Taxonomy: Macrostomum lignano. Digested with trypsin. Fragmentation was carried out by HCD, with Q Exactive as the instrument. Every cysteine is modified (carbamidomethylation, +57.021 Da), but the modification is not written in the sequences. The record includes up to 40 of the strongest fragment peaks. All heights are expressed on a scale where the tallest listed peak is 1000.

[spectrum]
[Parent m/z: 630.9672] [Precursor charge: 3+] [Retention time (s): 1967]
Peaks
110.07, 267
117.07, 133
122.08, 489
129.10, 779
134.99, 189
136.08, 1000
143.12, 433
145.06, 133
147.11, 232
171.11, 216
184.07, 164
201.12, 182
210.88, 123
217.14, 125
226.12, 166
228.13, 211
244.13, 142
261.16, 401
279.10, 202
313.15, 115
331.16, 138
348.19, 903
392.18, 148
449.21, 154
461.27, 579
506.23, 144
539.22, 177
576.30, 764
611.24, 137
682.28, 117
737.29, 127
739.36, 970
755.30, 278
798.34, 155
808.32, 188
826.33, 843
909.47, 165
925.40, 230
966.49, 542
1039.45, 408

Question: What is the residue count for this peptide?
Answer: Length: 19 residues.

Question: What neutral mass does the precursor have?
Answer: That works out to 1889.880 Da: (m/z − 1.00728) × 3.

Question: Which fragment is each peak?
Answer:
- 147.11: y(1)
- 261.16: y(2)
- 348.19: y(3)
- 461.27: y(4)
- 576.30: y(5)
- 739.36: y(6)
- 909.47: y(8)
- 966.49: y(9)
- 145.06: b(2)
- 539.22: b(6)
- 755.30: b(8)
- 826.33: b(9)
- 925.40: b(10)
- 1039.45: b(12)
- 129.10: y(1)-H2O
- 244.13: y(2)-NH3
- 331.16: y(3)-NH3
- 737.29: b(8)-H2O
- 808.32: b(9)-H2O
- 117.07: a(2)
- 798.34: a(9)
- 143.12: AV-CO internal
- 171.11: AV internal
- 201.12: IS internal
- 228.13: AVG internal
- 279.10: YD internal
- 392.18: LYD internal
- 449.21: GLYD internal
- 110.07: H immonium
- 136.08: Y immonium

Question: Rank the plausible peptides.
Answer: GSAGEHSEAVGGLYDISNK [99%]